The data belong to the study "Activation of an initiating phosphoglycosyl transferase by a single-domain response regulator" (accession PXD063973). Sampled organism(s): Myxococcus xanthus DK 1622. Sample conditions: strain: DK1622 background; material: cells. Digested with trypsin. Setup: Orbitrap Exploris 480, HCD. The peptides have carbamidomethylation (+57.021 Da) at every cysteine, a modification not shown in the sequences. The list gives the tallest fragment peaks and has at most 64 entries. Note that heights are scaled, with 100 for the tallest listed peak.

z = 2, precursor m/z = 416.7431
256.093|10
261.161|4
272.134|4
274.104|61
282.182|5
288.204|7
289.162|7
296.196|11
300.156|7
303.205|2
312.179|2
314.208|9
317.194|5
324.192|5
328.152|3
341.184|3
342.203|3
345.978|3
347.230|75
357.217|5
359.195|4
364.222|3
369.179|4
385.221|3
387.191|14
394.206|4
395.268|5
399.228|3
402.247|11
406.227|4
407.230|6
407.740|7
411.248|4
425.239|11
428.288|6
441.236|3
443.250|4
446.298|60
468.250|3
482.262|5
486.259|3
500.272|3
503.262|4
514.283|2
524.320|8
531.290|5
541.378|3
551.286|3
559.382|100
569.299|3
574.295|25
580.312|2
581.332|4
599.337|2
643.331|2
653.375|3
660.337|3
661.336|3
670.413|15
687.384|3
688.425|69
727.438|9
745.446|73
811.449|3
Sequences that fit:
1. SGELVTVK (0.99)
Modifications: none
Chemical formula: C36H65N9O13
Precursor error: +1.8 ppm
Intensity explained: 75%
Bonds covered: 5 of 7
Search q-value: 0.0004
Ion assignments: 559.382 -> y5; 347.230 -> y3; 745.446 -> y7; 688.425 -> y6; 274.104 -> b3; 446.298 -> y4; 670.413 -> y6-H2O; 387.191 -> b4; 296.196 -> internal LVT-H2O; 256.093 -> b3-H2O; 727.438 -> y7-H2O; 314.208 -> internal LVT; 407.740 -> precursor-H2O++; 300.156 -> internal GEL; 428.288 -> y4-H2O; 324.192 -> internal ELV-H2O; 369.179 -> b4-H2O; 443.250 -> internal ELVT; 359.195 -> a4; 468.250 -> b5-H2O; 569.299 -> b6-H2O; 364.222 -> y7-H2O++; 342.203 -> internal ELV; 486.259 -> b5